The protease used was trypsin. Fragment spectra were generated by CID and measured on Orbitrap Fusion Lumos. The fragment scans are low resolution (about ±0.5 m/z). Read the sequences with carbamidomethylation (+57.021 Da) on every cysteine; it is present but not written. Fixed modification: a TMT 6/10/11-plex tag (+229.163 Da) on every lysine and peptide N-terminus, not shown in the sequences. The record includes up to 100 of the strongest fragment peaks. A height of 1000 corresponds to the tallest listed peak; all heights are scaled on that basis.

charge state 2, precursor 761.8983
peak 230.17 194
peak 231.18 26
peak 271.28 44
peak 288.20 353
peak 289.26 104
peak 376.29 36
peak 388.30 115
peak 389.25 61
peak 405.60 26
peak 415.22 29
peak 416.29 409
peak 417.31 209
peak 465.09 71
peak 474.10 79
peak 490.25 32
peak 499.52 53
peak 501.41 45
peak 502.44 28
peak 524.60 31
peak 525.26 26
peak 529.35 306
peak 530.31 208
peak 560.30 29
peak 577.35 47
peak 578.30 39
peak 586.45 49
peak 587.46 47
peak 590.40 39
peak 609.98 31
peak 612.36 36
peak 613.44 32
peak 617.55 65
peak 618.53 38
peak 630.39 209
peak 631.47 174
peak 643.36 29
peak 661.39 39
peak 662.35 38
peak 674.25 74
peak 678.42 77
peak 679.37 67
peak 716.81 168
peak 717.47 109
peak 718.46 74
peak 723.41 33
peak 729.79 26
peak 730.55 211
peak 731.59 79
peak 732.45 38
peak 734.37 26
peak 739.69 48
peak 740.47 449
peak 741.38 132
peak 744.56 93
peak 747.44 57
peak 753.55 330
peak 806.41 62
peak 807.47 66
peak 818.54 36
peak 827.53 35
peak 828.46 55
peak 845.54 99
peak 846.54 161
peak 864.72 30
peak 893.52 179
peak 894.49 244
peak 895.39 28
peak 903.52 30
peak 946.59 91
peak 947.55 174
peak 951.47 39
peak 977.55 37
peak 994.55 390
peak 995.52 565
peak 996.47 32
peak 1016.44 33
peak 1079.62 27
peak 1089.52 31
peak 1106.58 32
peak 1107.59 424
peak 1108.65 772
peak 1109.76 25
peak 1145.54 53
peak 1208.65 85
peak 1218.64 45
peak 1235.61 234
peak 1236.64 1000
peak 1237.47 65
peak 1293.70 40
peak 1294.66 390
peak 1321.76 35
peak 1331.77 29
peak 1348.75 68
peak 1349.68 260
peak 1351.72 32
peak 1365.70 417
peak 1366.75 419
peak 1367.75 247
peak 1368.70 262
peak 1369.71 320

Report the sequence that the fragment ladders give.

From precursor m/z 761.8983 and charge 2+, the neutral mass comes to 1521.782 Da.

The y series goes from the C-terminus, and its starting value is water plus a proton (19.018):
y2 288.20: +269.18 = a gap that could be L/I + R
y3 417.31: +129.11 = E
y4 577.35: +160.04 = C(+57.02)
y5 678.42: +101.07 = T
y6 806.41: +127.99 = Q
y7 893.52: +87.11 = S
y8 994.55: +101.03 = T
y9 1107.59: +113.04 = L/I
What is left from the last y ion to MH+: 415.20 = W with the terminal +229.16

The b series goes from the N-terminus, and its starting value is a proton (1.007):
b1 416.29: +415.28 = W with the terminal +229.16
b2 529.35: +113.06 = L/I
b3 630.39: +101.04 = T
b4 717.47: +87.08 = S
b5 845.54: +128.07 = Q
b6 946.59: +101.05 = T
b7 1106.58: +159.99 = C(+57.02)
b8 1235.61: +129.03 = E
b9 1348.75: +113.14 = L/I
From the last b ion to the whole peptide (MH+, less water): 156.03 = R

WLTSQTCEIR matches; calculated mass 1521.781 Da. These steps cannot tell L from I.

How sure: firm
Matched peaks: 271.28: y2-NH3 | 288.20: y2 | 388.30: a1 | 416.29: b1 | 417.31: y3 | 501.41: a2 | 529.35: b2 | 560.30: y4-NH3 | 577.35: y4 | 612.36: b3-H2O | 630.39: b3 | 661.39: y5-NH3 | 678.42: y5 | 717.47: b4 | 806.41: y6 | 827.53: b5-H2O | 828.46: b5-NH3 | 845.54: b5 | 893.52: y7 | 946.59: b6 | 977.55: y8-NH3 | 994.55: y8 | 1106.58: b7 | 1107.59: y9 | 1218.64: b8-NH3 | 1235.61: b8 | 1331.77: b9-NH3 | 1348.75: b9